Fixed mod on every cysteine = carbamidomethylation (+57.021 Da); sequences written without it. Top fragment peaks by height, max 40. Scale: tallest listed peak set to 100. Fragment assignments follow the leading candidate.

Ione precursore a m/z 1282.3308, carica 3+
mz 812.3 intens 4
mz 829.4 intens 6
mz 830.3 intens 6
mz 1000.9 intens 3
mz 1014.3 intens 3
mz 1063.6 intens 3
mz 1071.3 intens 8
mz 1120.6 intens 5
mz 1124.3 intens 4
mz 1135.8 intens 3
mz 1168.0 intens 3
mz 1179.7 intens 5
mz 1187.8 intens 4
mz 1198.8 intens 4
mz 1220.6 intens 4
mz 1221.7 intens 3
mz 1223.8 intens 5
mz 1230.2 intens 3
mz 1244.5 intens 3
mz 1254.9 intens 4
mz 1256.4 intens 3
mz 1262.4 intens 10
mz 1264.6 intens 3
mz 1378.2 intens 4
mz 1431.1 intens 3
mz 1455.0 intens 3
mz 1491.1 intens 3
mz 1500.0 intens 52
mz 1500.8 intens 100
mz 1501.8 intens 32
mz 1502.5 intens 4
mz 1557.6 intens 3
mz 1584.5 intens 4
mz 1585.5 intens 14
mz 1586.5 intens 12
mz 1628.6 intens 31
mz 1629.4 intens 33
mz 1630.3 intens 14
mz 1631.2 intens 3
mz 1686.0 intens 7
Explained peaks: y13 (1455.0), y18 2+ (1014.3), y19 2+ +N (1071.3), y20 2+ +V (1120.6), y22 2+ +SL (1220.6), y27 2+ (1500.0), y30 2+ +SGI (1628.6), b8-H2O (829.4), b8-NH3 (830.3), a12 (1264.6)
Assignment: CTNTISGIPFNSISLVNVYRPGVHCADVEVIATLK
Estimated probability: 90%
Mods: only the fixed ones | Elemental formula: C169H274N46O52S2 | Calculated mass: 3843.9652 Da | Mass error: +1.4 ppm | Explained intensity: 28% | Backbone bonds with an ion: 7 of 34 | Precursor neutral mass: 3843.971 Da

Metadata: Proteolysis: trypsin. Fragmentation technique: CID. The fragment scans are low resolution (about ±0.5 m/z).